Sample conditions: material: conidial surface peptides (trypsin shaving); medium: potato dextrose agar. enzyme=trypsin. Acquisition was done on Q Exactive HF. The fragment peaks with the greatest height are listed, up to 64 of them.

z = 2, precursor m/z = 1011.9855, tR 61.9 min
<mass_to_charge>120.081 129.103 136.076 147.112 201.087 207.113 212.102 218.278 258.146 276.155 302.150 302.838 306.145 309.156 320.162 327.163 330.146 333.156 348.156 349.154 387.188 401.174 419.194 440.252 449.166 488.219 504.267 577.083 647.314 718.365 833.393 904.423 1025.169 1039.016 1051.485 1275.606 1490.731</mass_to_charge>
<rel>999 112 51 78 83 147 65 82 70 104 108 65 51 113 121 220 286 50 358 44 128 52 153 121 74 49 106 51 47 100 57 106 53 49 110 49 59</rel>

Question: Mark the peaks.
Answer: {"147.112": "y1 +K", "276.155": "y2 +E", "504.267": "y4 +VE", "718.365": "y6 +DV", "833.393": "y7 +D", "904.423": "y8 +A", "1051.485": "y9 +F", "1490.731": "y13", "201.087": "b2 +[+42.0106]-AS", "348.156": "b3 +F", "419.194": "b4 +A", "129.103": "y1-H2O", "258.146": "y2-H2O", "387.188": "y3-H2O", "1275.606": "y11-NH3", "330.146": "b3-H2O", "401.174": "b4-H2O", "320.162": "a3", "212.102": "internal-NP", "306.145": "internal-SFA", "333.156": "internal-FAN", "440.252": "internal-PTQI", "449.166": "internal-FADD", "120.081": "F immonium"}

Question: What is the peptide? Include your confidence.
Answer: [+42.0106]-ASFANPTQIFADDVVEEK
Confidence in the match: 99%

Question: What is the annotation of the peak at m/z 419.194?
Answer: You are looking at b4 at m/z 419.194, which corresponds to the first 4 residues (ASFA), charge 1+.

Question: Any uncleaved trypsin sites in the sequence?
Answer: Zero missed sites.